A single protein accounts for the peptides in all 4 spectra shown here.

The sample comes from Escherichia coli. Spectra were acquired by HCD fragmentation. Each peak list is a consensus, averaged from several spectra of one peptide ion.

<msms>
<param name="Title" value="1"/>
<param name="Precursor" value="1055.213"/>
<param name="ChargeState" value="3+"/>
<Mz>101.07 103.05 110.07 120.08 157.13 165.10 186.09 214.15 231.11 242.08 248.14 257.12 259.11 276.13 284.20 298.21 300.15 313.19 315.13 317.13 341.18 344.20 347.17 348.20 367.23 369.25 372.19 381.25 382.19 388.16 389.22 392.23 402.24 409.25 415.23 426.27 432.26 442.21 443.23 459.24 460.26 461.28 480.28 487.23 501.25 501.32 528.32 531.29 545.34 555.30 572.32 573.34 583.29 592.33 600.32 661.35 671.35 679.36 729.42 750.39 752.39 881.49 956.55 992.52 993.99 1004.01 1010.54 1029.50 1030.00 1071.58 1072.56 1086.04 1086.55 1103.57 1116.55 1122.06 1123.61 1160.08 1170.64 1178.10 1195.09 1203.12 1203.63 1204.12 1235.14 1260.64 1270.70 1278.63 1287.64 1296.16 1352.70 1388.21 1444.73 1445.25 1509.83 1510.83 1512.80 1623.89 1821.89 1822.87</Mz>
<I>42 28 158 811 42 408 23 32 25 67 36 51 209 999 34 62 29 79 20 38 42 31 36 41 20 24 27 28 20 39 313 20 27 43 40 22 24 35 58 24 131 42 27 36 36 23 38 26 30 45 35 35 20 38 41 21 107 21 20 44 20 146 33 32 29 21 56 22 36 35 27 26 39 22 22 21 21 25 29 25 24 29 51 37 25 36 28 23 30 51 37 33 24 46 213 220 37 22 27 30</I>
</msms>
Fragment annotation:
m/z 276.13: b2+
m/z 120.08: imm F
m/z 389.22: b3+
m/z 259.11: b2-NH3+
m/z 110.07: imm H
m/z 881.49: y8+
m/z 460.26: b4+
m/z 671.35: y6+
m/z 313.19: int(QLA)
m/z 298.21: int(LAL)
m/z 443.23: b4-NH3+
m/z 1010.54: y9+
m/z 1203.63: y22++ isotope
m/z 1296.16: y24++
m/z 1445.25: y27++ isotope
m/z 461.28: int(PLHL)
m/z 101.07: imm Q
m/z 348.20: int(PLH)
m/z 592.33: int(PLHLM)
m/z 1204.12: y22++ 2nd isotope
m/z 1352.70: y25++
m/z 1512.80: y13+
m/z 1260.64: y23++
m/z 248.14: a2+
m/z 573.34: b5+
m/z 1388.21: y26++
m/z 992.52: y9-H2O+
m/z 545.34: a5+
m/z 1822.87: y16+ isotope
m/z 1287.64: y24-NH3++
m/z 300.15: int(LAD)
m/z 1203.12: y22++
m/z 1270.70: y11+
m/z 1821.89: y16+
m/z 372.19: b3-NH3+
m/z 432.26: a4+
m/z 1444.73: y27++
m/z 369.25: int(LALA)
m/z 1103.57: y20++
m/z 426.27: int(QLAL)
m/z 679.36: int(PLHLMS)
m/z 1123.61: y10+
m/z 382.19: int(HLM)
m/z 315.13: int(DAQ)
Assignment: FQLALADAQSLALGHDNQFIEPLHLMSAL
Certainty: very high

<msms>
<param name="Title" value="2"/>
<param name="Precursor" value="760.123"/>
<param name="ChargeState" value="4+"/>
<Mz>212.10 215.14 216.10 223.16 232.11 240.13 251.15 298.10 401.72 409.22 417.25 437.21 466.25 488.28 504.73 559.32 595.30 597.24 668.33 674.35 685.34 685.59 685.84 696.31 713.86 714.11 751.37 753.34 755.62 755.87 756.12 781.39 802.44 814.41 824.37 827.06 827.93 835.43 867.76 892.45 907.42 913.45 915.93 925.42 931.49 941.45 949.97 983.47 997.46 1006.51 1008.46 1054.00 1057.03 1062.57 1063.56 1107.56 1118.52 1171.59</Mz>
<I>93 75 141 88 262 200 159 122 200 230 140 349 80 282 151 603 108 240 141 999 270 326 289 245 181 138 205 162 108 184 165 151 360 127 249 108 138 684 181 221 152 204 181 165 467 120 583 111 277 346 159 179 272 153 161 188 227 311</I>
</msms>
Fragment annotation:
m/z 674.35: y6+
m/z 559.32: y5+
m/z 949.97: y15++
m/z 931.49: y8+
m/z 802.44: y7+
m/z 437.21: b4+
m/z 1006.51: y16++
m/z 685.59: y23++++ isotope
m/z 1171.59: y20++
m/z 685.84: y23++++ 2nd isotope
m/z 488.28: y4+
m/z 997.46: b17++
m/z 1057.03: y17++
m/z 685.34: y23++++
m/z 824.37: b8+
m/z 696.31: b6+
m/z 597.24: b5+
m/z 409.22: a4+
m/z 1118.52: b19++
m/z 892.45: y14++
m/z 913.45: y23+++
m/z 401.72: y7++
m/z 1107.56: y18++
m/z 755.87: precursor-NH3++++
m/z 915.93: b16++
m/z 867.76: y22+++
m/z 1054.00: b18++
m/z 925.42: b9+
m/z 756.12: precursor-NH3++++ isotope
m/z 753.34: b7+
m/z 1008.46: b10-H2O+
m/z 251.15: int(LH)
m/z 907.42: b9-H2O+
m/z 781.39: y20+++
m/z 504.73: b10-H2O++
m/z 668.33: a6+
m/z 417.25: y3+
m/z 827.93: y13++
m/z 814.41: y21+++
m/z 298.10: int(HC(cam))
m/z 941.45: y15-NH3++
m/z 827.06: b21+++
m/z 595.30: y14+++
m/z 755.62: precursor-H2O++++
m/z 223.16: int(LH-CO)
m/z 466.25: y8++
m/z 215.14: int(TL)
Assignment: GELHC(cam)VGATTLDEYRQYIEKDAALER
Certainty: very high

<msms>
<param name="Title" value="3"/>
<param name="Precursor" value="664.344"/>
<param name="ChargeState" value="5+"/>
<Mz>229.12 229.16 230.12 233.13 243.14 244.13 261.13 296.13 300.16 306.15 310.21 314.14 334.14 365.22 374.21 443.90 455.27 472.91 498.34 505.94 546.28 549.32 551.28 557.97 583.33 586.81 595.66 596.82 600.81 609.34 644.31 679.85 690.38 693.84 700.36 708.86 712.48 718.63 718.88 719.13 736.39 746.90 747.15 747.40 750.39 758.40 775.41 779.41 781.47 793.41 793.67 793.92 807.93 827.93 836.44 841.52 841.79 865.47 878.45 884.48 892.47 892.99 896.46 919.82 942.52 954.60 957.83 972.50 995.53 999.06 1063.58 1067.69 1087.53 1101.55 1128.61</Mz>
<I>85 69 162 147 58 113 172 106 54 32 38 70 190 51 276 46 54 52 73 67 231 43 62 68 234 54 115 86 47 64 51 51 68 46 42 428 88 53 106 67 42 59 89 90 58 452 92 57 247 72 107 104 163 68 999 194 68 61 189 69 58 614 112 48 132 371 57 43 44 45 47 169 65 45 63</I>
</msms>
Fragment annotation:
m/z 836.44: y14++
m/z 892.99: y15++
m/z 758.40: y12++
m/z 708.86: y11++
m/z 334.14: b3+
m/z 807.93: y13++
m/z 942.52: y16++
m/z 595.66: y15+++
m/z 775.41: y6+
m/z 596.82: y9++
m/z 229.12: int(LD)
m/z 557.97: y14+++
m/z 827.93: y14-NH3++
m/z 505.94: y12+++
m/z 243.14: int(EL)
m/z 957.83: y24+++
m/z 300.16: int(GEL)
m/z 472.91: y11+++
m/z 443.90: y10+++
m/z 999.06: y17++
m/z 995.53: y25+++
m/z 549.32: y4+
m/z 700.36: y11-NH3++
m/z 306.15: a3+
Assignment: FGELDYAHMKELVLGVVSHNFRPEFINR
Certainty: very high

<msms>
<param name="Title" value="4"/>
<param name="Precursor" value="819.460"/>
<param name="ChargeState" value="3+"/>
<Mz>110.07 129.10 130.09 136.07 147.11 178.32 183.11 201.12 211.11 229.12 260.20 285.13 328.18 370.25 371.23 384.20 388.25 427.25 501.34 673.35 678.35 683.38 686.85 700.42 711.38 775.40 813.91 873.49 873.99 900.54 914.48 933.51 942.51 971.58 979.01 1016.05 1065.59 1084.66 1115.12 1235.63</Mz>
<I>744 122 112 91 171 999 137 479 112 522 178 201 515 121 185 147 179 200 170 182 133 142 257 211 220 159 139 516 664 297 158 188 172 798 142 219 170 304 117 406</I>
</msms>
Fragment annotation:
m/z 971.58: y9+
m/z 110.07: imm H
m/z 873.99: y16++ isotope
m/z 229.12: b2+
m/z 873.49: y16++
m/z 328.18: b3+
m/z 201.12: a2+
m/z 1235.63: b11+
m/z 1084.66: y10+
m/z 900.54: y8+
m/z 686.85: b12++
m/z 711.38: b6+
m/z 700.42: y6+
m/z 285.13: int(FH)
m/z 427.25: b4+
m/z 933.51: y17-NH3++
m/z 371.23: y3-NH3+
m/z 388.25: y3+
m/z 260.20: y2+
m/z 147.11: y1+
m/z 501.34: y4+
m/z 914.48: b17++
m/z 384.20: int(VFH)
m/z 683.38: a6+
m/z 813.91: b15-NH3++
m/z 129.10: y1-H2O+
m/z 370.25: y3-H2O+
m/z 130.09: y1-NH3+
m/z 211.11: b2-H2O+
Assignment: EVVVFHPLGEQHIASIAQIQLK
Certainty: very high

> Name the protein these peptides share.
Chaperone protein ClpB (clpB, P63284).

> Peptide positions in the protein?
FQLALADAQSLALGHDNQFIEPLHLMSAL (10-38), GELHCVGATTLDEYRQYIEKDAALER (306-331), FGELDYAHMKELVLGVVSHNFRPEFINR (729-756), EVVVFHPLGEQHIASIAQIQLK (759-780).

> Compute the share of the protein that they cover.
105 of 857 amino acid residues (12%).